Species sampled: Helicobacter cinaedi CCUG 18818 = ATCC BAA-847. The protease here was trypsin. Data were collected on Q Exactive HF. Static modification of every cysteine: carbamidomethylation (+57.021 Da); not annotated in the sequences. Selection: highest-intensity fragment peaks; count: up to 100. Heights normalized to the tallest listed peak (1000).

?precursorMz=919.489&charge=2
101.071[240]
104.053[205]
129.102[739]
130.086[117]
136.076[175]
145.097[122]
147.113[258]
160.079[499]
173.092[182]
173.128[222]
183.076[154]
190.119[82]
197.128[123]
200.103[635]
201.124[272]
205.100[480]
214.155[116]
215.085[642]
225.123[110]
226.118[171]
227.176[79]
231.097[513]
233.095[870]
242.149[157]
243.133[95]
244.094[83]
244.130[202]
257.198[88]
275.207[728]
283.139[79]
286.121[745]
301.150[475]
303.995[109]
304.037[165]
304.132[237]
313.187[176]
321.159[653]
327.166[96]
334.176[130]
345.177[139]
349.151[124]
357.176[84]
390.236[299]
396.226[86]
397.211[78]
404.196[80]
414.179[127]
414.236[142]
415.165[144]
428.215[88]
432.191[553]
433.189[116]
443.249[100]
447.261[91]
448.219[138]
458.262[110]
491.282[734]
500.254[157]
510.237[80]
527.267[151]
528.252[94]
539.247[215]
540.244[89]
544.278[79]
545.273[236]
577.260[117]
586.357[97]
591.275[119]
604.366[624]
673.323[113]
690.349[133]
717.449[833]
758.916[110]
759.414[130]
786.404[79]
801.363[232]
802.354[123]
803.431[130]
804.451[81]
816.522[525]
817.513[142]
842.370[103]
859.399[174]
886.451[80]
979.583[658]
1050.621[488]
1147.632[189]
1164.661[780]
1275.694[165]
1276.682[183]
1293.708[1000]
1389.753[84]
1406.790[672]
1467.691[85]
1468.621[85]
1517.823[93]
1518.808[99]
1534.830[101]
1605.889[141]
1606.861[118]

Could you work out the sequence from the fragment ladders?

The precursor, m/z 919.489 with charge state 2+, has neutral mass 1836.963 Da.

y series, reading in from the C-terminus, initial value water plus a proton (19.018):
y1 147.113: +128.095 = K
y2 275.207: +128.094 = K
y3 390.236: +115.029 = D
y4 491.282: +101.046 = T
y5 604.366: +113.084 = L/I
y6 717.449: +113.083 = L/I
y7 816.522: +99.073 = V
y8 979.583: +163.061 = Y
y9 1050.621: +71.038 = A
y10 1164.661: +114.040 = N
y11 1293.708: +129.047 = E
y12 1406.790: +113.082 = L/I
y13 1534.830: +128.040 = Q
Step from the last y ion to MH+: 303.14 = a gap (could be M(+15.99) + R, in either order)

b series, read from the N-terminus, beginning at a proton (1.007):
b2 233.095: +232.088 = a gap (could be M + T, in either order)
b3 304.132: +71.037 = A
b4 432.191: +128.059 = Q
b5 545.273: +113.082 = L/I
b(n) 859.399: +314.126 = a gap (could be Q + W, in either order)

That gives {232.088}AQLENAYVLLTDKK; these steps do not settle the rest. Each L may be isoleucine.

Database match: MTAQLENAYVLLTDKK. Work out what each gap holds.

232.088 Da is MT, whose residues add up to 232.088.
Its calculated mass is 1836.966 Da, and the precursor gives 1836.963.

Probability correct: 0.99
Fragment assignments:
Q immonium	101.07
M immonium	104.05
y1-H2O	129.10
y1-NH3	130.09
Y immonium	136.08
internal TA-CO	145.10
y1	147.11
internal TA	173.09
internal AQ	200.10
a2	205.10
internal QL-CO	214.16
b2-H2O	215.09
internal LE-H2O	225.12
internal LL	227.18
b2	233.10
internal QL	242.15
internal LE	243.13
internal EN	244.09
internal DK	244.13
y2-H2O	257.20
y2	275.21
internal TAQ-H2O	283.14
b3-H2O	286.12
internal TAQ	301.15
b3	304.13
internal AQL	313.19
internal TDK-H2O	327.17
internal AYV	334.18
internal TDK	345.18
internal NAY	349.15
internal LEN	357.18
y3	390.24
a4	404.20
b4-H2O	414.18
internal TAQL	414.24
b4-NH3	415.17
internal LENA	428.22
b4	432.19
internal LLTD	443.25
internal AYVL	447.26
internal NAYV	448.22
internal LTDK	458.26
y4	491.28
b5-H2O	527.27
b5-NH3	528.25
b5	545.27
y5-H2O	586.36
y5	604.37
y6	717.45
y13-H2O++	758.92
y13-NH3++	759.41
y7	816.52
b8-NH3	842.37
b8	859.40
y8	979.58
y9	1050.62
y10-NH3	1147.63
y10	1164.66
y11-H2O	1275.69
y11-NH3	1276.68
y11	1293.71
y12-NH3	1389.75
y12	1406.79
y13-NH3	1517.82
y13	1534.83
y14	1605.89